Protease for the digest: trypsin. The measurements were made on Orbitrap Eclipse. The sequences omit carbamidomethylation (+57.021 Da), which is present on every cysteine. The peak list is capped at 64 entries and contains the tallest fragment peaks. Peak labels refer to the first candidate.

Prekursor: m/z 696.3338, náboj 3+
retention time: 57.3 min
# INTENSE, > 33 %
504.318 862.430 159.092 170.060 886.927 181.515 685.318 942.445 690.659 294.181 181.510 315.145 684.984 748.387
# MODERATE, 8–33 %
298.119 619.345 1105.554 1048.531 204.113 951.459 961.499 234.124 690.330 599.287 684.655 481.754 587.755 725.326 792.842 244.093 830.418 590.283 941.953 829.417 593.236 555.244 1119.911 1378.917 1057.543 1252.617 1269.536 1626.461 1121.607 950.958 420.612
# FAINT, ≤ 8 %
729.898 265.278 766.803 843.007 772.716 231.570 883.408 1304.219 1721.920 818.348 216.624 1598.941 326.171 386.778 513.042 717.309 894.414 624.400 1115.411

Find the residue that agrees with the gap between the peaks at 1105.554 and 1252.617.
A difference of 147.063 is observed; it matches phenylalanine (F), residue mass 147.068.

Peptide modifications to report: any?
None.

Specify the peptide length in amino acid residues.
The peptide is 17 residues long.

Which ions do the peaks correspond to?
294.181 is y2; 504.318 is y4; 619.345 is y5; 748.387 is y6; 862.430 is y7; 961.499 is y8; 1048.531 is y9; 1105.554 is y10; 1252.617 is y11; 829.417 is y14++; 886.927 is y15++; 950.958 is y16++; 315.145 is b2; 593.236 is b4; 941.953 is y16-H2O++; 942.445 is y16-NH3++; 298.119 is b2-NH3; 818.348 is b6-NH3; 690.330 is precursor-H2O+++; 690.659 is precursor-NH3+++; 244.093 is internal-QD; 326.171 is internal-DPI; 159.092 is W immonium; 951.459 is y16++ 13C

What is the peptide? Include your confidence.
WQDYKNFGSVNEDPIFK
Reliability: high
Close rivals: nothing close

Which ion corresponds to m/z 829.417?
Ion: y14++. m/z: 829.417. Corresponds to the last 14 residues (YKNFGSVNEDPIFK), charge 2+.

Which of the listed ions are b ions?
b2 and b4.